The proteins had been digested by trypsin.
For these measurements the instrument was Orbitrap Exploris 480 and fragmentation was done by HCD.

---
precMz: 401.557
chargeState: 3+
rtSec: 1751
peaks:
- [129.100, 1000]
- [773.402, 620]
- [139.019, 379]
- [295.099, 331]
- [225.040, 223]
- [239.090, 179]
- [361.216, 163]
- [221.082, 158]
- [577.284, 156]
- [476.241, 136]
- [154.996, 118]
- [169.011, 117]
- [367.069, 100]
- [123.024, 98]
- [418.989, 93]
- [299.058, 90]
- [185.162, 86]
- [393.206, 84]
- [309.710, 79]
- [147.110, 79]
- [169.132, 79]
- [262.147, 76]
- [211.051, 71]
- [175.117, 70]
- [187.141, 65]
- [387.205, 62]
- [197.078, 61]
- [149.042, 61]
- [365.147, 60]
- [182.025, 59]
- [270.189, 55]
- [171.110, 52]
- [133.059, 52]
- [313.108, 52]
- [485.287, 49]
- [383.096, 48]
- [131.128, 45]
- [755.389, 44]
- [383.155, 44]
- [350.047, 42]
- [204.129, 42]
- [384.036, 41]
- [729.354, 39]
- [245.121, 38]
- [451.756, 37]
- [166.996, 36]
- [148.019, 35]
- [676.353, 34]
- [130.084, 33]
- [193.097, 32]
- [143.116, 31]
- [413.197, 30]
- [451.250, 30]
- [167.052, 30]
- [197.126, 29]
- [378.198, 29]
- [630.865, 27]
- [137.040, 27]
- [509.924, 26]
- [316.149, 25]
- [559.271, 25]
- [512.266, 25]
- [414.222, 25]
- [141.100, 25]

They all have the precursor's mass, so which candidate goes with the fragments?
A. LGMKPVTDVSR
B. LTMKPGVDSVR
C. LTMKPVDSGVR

Option A, LGMKPVTDVSR. b and y ions matched to peaks: 9 for A, 3 for B and 1 for C.

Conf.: near certain, 99%
Annotated peaks: 175.117: y1 | 262.147: y2 | 361.216: y3 | 476.241: y4 | 577.284: y5 | 676.353: y6 | 773.402: y7 | 387.205: y7^2+ | 451.250: y8^2+ | 171.110: b2 | 245.121: y2-NH3 | 559.271: y5-H2O | 755.389: y7-H2O | 378.198: y7-H2O^2+ | 143.116: a2 | 413.197: internal PVTD | 512.266: internal PVTDV